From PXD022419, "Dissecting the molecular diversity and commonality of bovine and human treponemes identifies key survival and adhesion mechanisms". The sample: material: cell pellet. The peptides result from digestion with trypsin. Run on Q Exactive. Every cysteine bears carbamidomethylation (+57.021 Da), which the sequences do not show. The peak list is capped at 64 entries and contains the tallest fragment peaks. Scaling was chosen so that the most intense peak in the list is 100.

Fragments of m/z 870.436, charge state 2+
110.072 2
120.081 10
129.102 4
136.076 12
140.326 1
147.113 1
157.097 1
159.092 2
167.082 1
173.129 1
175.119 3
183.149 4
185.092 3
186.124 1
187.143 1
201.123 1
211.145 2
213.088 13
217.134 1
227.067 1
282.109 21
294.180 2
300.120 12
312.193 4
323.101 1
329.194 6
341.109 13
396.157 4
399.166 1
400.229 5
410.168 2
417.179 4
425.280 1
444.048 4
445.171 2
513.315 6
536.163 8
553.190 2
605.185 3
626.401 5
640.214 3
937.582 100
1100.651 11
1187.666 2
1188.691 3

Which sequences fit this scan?
(pyro)-QDNPDSYPLTILAGPR
Confidence in the match: 99%

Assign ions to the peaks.
* 136.076 = imm. Y
* 175.119 = y1
* 183.149 = int. PL-CO
* 185.092 = int. PD-CO
* 211.145 = int. PL
* 213.088 = int. PD
* 227.067 = b2
* 282.109 = int. PDS-H2O
* 294.180 = int. PLT-H2O
* 300.120 = int. PDS
* 312.193 = int. PLT
* 323.101 = b3-H2O
* 329.194 = y3
* 341.109 = b3
* 400.229 = y4
* 425.280 = int. PLTI
* 513.315 = y5
* 536.163 = b5-NH3
* 553.190 = b5
* 626.401 = y6
* 640.214 = b6
* 937.582 = y9
* 1100.651 = y10
* 1187.666 = y11